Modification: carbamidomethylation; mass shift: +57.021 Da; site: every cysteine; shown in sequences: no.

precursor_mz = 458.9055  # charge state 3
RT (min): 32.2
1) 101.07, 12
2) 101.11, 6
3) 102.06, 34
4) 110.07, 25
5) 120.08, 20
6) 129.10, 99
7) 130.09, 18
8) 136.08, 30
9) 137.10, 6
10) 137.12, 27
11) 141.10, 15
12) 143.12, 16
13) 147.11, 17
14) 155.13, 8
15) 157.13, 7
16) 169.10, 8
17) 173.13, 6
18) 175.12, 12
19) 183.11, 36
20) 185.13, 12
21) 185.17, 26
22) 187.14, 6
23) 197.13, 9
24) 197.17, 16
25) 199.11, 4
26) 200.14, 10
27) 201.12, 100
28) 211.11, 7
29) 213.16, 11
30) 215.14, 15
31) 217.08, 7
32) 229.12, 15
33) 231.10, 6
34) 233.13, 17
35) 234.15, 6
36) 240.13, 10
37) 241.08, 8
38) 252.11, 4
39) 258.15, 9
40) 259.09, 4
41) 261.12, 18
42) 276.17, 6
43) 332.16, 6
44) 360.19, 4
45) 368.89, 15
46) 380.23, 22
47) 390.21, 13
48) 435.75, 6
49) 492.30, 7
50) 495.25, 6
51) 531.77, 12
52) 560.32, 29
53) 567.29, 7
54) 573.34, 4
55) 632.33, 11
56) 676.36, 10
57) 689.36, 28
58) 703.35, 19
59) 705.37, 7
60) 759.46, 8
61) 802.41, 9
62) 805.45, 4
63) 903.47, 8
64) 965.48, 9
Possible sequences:
- EVEEEPGIHSLK[Label:13C(6)15N(2)] [outside chance, 30%]
- another sequence or form [favoured, 70%]
Neutral mass: 1373.695 Da
Labelled peaks: {"102.06": "a1", "110.07": "imm. H", "137.12": "y1-H2O", "155.13": "y1", "201.12": "a2", "211.11": "b2-H2O", "229.12": "b2", "380.23": "y7²⁺", "435.75": "y8-H2O²⁺", "492.30": "y4", "759.46": "y7"}

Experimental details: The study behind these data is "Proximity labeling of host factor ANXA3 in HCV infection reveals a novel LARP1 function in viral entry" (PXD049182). Recorded for this sample: organism: Homo sapiens; hepatitis C virus; strain: Huh7.5; material: cell lysate streptavidin pull-down; extract: biotinylated proteins, streptavidin enrichment, in-gel trypsin digest. The proteins had been digested by trypsin. Peptides were fragmented with HCD and the spectra were recorded on Q Exactive.